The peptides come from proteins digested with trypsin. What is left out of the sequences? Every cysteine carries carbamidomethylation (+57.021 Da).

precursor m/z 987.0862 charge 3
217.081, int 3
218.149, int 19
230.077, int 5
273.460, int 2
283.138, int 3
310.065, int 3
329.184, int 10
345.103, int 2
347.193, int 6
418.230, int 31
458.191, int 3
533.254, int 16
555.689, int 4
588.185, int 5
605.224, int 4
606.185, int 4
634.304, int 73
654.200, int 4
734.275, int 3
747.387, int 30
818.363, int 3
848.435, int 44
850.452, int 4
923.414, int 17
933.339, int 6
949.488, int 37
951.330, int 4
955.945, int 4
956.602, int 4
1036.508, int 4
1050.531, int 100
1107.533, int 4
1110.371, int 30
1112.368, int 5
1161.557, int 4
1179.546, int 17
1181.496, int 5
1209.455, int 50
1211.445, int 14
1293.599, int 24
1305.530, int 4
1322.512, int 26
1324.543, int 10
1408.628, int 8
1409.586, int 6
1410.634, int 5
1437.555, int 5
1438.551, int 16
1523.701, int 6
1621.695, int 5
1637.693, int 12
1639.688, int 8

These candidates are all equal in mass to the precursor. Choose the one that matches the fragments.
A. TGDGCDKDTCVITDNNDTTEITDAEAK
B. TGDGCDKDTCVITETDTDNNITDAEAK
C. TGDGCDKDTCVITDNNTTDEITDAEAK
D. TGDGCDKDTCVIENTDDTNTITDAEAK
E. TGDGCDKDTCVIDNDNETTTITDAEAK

Pick E, TGDGCDKDTCVIDNDNETTTITDAEAK. Matches among the b and y ions: 14 for A, 14 for B, 14 for C, 16 for D and 20 for E.

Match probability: 99%
Identified fragments: internal DT = 217.081, y2 = 218.149, internal DN = 230.077, y3-H2O = 329.184, internal DND = 345.103, y3 = 347.193, y4 = 418.230, y5 = 533.254, b10^2 = 555.689, b11^2 = 605.224, b6 = 606.185, y6 = 634.304, b7 = 734.275, y7 = 747.387, y8 = 848.435, b9-NH3 = 933.339, y9 = 949.488, y10 = 1050.531, b10 = 1110.371, y11-H2O = 1161.557, b11 = 1209.455, y12 = 1293.599, b12-NH3 = 1305.530, b12 = 1322.512, y13 = 1408.628, b13 = 1437.555, y15 = 1637.693